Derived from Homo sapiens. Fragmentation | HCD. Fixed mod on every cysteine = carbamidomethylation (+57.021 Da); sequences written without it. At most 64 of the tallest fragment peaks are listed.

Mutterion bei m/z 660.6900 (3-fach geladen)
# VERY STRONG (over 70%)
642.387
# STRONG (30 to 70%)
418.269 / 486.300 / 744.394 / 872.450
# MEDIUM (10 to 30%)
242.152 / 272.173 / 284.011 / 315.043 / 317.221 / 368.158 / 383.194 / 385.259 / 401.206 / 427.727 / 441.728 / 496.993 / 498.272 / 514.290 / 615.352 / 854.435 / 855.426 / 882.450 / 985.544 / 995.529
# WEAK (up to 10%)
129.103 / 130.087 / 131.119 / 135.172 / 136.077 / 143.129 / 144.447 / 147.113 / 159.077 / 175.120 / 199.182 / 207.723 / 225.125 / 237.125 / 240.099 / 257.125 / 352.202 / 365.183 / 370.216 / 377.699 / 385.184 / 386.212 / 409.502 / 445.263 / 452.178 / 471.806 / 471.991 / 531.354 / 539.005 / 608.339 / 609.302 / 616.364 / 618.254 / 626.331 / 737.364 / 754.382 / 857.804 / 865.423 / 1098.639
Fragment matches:
mz,ion
175.12,y1 +R
272.17,y2 +P
385.26,y3 +L
486.30,y4 +T
615.35,y5 +E
744.39,y6 +E
872.45,y7 +Q
985.54,y8 +L
1098.64,y9 +L
242.15,b2 +LQ
370.22,b3 +Q
498.27,b4 +Q
626.33,b5 +Q
754.38,b6 +Q
882.45,b7 +Q
995.53,b8 +L
854.44,y7-H2O
855.43,y7-NH3
427.73,y7-H2O²⁺
225.13,b2-NH3
352.20,b3-H2O
609.30,b5-NH3
737.36,b6-NH3
865.42,b7-NH3
257.13,int. QQ
385.18,int. QQQ
Match: LQQQQQQLLQEETLPR (confidence 99%)
Formula: C84H142N26O29 | Monoisotopic mass: 1979.0436 Da | Share of listed intensity explained: 50% | Cleavages seen: 14 of 15 | Source protein: LIM domain-containing protein 1 (LIMD1, Q9UGP4) | Protein positions: 57-72 | Species: Homo sapiens | Precursor neutral mass: 1979.048 Da | Order not shown by the fragments: L1-Q2